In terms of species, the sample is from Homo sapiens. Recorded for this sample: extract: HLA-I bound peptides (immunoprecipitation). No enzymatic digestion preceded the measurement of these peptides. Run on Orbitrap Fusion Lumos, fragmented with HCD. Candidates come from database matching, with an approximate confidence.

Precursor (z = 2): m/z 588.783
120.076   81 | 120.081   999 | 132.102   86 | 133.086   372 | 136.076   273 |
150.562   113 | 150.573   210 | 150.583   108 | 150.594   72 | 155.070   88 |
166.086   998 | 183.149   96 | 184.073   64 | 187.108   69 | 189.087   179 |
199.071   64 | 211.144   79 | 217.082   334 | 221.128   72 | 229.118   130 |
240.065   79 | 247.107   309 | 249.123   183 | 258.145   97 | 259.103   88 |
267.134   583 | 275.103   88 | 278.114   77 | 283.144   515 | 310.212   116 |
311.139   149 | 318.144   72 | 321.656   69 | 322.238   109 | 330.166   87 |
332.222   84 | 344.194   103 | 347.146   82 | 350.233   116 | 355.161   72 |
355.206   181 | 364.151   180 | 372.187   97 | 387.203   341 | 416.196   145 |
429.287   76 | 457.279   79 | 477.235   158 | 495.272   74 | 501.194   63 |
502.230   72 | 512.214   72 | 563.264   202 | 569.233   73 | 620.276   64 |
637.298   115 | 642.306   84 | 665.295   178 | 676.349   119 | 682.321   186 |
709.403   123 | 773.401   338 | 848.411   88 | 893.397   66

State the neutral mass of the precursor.
1175.551 Da, found by subtracting 1.00728 from the m/z and multiplying the difference by 2.

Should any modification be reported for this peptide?
The answer is no.

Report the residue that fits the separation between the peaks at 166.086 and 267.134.
Taking the difference yields 101.048, in agreement with threonine (T), residue mass 101.048.

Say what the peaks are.
y1 +F = 166.09 | y2 +T = 267.13 | b2 +FY = 311.14 | b4 +NS = 512.21 | b5 +G = 569.23 | b6 +L = 682.32 | y2-H2O = 249.12 | y3-H2O = 364.15 | y4-H2O = 477.24 | y8-H2O = 848.41 | b6-NH3 = 665.30 | b8-NH3 = 893.40 | a2 = 283.14 | DT-CO internal = 189.09 | DT-H2O internal = 199.07 | DT internal = 217.08 | LD internal = 229.12 | SGL internal = 258.15 | NSG internal = 259.10 | YN internal = 278.11 | LDT internal = 330.17 | NSGL internal = 372.19 | imm(F) = 120.08 | imm(Y) = 136.08

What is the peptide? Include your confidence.
FYNSGLLDTF - 0.99

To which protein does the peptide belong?
UTP--glucose-1-phosphate uridylyltransferase (UGP2, Q16851), residues 230 to 239.

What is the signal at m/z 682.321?
The annotation at m/z 682.321 is b6, which stands for the first 6 residues (FYNSGL), charge 1+.